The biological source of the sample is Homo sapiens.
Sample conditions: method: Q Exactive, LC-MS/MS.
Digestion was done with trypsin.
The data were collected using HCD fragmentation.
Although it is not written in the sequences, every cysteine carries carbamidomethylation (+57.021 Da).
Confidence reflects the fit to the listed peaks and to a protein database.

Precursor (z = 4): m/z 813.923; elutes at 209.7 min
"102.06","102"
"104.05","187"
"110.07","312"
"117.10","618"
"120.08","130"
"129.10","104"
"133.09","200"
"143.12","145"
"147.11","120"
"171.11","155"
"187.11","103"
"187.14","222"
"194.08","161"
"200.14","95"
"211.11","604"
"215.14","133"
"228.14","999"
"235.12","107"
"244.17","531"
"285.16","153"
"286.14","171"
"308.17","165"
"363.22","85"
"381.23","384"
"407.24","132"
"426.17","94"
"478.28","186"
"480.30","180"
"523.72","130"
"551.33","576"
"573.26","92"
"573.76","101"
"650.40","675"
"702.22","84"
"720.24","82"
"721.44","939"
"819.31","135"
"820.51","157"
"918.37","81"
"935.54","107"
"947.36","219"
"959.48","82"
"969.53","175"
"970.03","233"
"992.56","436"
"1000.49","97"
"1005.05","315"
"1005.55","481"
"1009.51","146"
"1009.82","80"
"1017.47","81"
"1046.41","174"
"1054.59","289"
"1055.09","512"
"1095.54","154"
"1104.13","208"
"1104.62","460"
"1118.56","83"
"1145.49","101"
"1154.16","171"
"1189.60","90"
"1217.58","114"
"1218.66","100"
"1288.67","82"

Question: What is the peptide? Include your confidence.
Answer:
- VQGSDSDEEVVVATTRIETMLGDVAVAVHPK (99%)

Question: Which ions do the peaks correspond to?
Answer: 102.06: Imm-E, 104.05: Imm-M, 110.07: Imm-H, 129.10: y1-H2O, 143.12: internal VA-CO, 147.11: y1, 171.11: internal VA, 200.14: a2, 211.11: b2-NH3, 228.14: b2, 235.12: internal HP, 244.17: y2, 285.16: b3, 286.14: internal LGD, 308.17: internal AVH, 363.22: y3-H2O, 381.23: y3, 407.24: internal VAVH, 480.30: y4, 551.33: y5, 650.40: y6, 721.44: y7, 820.51: y8, 935.54: y9, 947.36: b9, 969.53: y18++, 970.03: y18++ iso1, 992.56: y10, 1000.49: b19-NH3++, 1005.05: y19++, 1005.55: y19++ iso1, 1054.59: y20++, 1055.09: y20++ iso1, 1104.13: y21++, 1104.62: y21++ iso1, 1218.66: y12-H2O

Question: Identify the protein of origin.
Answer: Valine--tRNA ligase (VARS1, P26640), residues 522 to 552.

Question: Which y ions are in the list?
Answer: y1, y2, y3, y4, y5, y6, y7, y8, y9, y10, y18, y19, y20 and y21.

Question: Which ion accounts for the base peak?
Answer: You are looking at b2 at m/z 228.14, which corresponds to the first 2 residues (VQ), charge 1+.

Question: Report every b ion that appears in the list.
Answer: b2, b3 and b9.